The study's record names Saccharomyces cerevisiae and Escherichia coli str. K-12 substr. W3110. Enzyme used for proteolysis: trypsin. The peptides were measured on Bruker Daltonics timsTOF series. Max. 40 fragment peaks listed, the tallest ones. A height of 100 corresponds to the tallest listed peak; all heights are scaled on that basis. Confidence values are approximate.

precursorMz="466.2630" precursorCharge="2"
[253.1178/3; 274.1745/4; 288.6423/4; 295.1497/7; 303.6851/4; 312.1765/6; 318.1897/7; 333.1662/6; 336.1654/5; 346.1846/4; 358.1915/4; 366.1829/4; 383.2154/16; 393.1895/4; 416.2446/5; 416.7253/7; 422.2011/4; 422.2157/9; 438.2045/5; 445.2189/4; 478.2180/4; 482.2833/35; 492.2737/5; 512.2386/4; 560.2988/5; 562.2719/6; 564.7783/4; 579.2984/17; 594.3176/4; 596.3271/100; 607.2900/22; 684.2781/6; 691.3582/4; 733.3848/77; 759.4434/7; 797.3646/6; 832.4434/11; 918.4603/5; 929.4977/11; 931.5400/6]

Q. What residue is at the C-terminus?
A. Arginine, i.e. R.

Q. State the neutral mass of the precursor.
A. 930.511 Da; that is (m/z − 1.00728) times 2.

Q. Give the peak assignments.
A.
295.1497 → y2-NH3
312.1765 → y2
318.1897 → b3-H2O
366.1829 → y3-NH3
383.2154 → y3
416.7253 → y7++
422.2157 → int(HNVA)
482.2833 → y4
579.2984 → y5-NH3
596.3271 → y5
733.3848 → y6
832.4434 → y7

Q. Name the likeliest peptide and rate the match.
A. VVHNVAHR [confident]

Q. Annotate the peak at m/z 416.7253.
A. The peak at m/z 416.7253 is the ion y7++, which here means the last 7 residues (VHNVAHR), charge 2+.

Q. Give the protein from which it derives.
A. Glutamine synthetase (glnA, P0A9C7, Escherichia coli), residues 242 to 249.